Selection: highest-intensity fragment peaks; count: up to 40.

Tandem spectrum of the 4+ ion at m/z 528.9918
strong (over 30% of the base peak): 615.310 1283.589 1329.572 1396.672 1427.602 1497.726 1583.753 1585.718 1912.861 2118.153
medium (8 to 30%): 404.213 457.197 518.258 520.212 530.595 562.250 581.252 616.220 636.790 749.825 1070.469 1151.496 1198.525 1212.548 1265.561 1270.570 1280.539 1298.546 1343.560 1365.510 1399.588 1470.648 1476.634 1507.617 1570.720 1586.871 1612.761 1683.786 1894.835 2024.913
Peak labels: no ion series assigned
Candidates, best first: unassigned
Observed mass: 2111.938 Da

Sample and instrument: Material from Homo sapiens was analysed. Experimental condition: strain: Caco-2; material: cells. Proteins were digested with trypsin. The data come from Q Exactive. The peak lists were processed by MaxQuant, which moves fragments of known charge to their 1+ m/z.